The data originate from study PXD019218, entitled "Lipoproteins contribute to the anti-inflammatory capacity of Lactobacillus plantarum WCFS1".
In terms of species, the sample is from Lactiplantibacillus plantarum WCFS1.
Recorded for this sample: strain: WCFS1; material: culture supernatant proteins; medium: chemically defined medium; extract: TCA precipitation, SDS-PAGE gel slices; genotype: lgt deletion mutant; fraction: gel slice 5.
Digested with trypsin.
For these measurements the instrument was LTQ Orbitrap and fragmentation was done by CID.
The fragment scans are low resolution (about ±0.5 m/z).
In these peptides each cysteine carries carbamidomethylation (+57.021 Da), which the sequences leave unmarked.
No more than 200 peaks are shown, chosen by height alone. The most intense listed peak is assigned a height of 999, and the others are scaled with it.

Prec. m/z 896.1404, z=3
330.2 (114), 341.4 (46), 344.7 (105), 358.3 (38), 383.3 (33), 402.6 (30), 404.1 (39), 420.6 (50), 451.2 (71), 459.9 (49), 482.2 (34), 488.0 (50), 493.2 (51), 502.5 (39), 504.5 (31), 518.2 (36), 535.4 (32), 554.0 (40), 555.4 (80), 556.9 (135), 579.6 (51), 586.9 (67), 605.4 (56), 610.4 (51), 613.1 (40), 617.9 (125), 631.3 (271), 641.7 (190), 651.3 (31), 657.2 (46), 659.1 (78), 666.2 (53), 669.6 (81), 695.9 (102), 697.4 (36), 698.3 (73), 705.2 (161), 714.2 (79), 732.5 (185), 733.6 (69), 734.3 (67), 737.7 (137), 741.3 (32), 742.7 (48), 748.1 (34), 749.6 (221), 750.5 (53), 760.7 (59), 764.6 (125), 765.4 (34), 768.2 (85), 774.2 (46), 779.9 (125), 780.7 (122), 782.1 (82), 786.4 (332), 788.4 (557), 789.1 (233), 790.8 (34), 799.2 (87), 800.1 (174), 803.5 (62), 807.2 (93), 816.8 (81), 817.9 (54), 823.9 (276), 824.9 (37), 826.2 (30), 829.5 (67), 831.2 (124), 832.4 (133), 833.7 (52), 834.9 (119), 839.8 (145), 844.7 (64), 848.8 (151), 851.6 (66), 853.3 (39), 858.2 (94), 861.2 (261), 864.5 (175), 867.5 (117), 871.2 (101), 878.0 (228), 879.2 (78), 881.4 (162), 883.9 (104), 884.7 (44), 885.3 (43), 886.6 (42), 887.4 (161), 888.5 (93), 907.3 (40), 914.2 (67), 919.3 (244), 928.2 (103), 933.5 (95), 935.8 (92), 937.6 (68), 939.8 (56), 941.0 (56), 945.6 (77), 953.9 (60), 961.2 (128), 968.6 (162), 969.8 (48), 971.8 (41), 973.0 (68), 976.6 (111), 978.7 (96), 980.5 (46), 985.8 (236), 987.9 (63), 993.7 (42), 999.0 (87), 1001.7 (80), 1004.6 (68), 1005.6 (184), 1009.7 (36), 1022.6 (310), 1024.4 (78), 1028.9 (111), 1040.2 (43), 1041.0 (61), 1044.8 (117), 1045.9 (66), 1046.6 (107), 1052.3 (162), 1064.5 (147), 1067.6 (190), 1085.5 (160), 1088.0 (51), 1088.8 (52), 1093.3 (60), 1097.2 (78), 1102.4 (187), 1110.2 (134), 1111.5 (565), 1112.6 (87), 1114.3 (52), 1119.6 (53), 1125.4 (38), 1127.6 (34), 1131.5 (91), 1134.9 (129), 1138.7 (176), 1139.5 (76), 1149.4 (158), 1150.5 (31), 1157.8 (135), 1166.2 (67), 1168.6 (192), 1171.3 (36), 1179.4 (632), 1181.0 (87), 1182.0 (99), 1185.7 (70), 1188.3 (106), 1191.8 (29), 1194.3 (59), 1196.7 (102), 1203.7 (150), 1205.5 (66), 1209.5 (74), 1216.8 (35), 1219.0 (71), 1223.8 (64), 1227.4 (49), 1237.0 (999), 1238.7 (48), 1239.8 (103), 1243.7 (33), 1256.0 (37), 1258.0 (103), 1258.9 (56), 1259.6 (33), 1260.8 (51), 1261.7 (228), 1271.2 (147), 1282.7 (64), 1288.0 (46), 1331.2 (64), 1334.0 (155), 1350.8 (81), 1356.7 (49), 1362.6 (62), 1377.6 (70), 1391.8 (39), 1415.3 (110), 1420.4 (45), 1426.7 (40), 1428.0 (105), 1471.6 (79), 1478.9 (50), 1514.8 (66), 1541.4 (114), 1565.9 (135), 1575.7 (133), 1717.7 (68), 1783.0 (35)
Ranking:
- TIDPGISRVTAPFAGDDLQTEELLK, 99%
Share of listed intensity explained: 26%
Organism: Lactiplantibacillus plantarum
Observed mass: 2685.399 Da
Assignments:
m/z 631.3: y5+
m/z 732.5: y6+
m/z 1203.7: y10+
m/z 1575.7: y14+
m/z 788.4: y14++
m/z 823.9: y15++
m/z 1102.4: y20++
m/z 1179.4: y22++
m/z 786.4: y22+++
m/z 1237.0: y23++
m/z 330.2: b3+
m/z 1111.5: b11+
m/z 1426.7: b14+
m/z 800.1: b16++
m/z 1157.8: b22++
m/z 1022.6: b10-H2O+
m/z 1261.7: b24-H2O++
m/z 733.6: y6+ iso1
m/z 1112.6: b11+ iso1